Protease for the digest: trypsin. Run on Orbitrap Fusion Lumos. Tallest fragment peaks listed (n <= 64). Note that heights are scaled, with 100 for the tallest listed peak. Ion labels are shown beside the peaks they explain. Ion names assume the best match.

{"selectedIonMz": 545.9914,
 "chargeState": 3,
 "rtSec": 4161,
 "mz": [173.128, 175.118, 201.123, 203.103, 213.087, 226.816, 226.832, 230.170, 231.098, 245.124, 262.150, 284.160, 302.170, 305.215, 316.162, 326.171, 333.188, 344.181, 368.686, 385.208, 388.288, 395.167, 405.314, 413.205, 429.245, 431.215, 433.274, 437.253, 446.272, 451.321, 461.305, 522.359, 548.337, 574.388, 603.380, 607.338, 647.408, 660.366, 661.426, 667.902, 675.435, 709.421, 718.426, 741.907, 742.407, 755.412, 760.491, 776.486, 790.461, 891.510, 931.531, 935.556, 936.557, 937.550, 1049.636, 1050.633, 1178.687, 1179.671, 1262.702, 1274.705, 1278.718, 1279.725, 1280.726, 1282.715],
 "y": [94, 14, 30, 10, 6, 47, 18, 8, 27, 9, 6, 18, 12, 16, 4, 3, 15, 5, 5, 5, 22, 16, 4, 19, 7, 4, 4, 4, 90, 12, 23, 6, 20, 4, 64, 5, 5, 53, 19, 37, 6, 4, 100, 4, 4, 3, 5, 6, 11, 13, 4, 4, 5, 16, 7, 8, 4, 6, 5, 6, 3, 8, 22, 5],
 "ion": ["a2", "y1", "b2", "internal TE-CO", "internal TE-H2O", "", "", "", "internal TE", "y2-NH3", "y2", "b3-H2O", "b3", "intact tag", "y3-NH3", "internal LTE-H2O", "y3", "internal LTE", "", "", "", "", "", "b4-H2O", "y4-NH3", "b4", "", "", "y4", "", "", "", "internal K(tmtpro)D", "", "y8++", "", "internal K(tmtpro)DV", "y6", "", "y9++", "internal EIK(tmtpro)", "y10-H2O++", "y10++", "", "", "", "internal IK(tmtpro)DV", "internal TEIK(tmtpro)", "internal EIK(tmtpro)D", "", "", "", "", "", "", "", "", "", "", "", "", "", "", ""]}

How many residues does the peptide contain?
Number of residues: 12.

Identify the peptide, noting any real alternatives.
SLTEIK(tmtpro)DVLASR
ID confidence: confident, 99%
Also possible: none close

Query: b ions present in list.
b2, b3 and b4.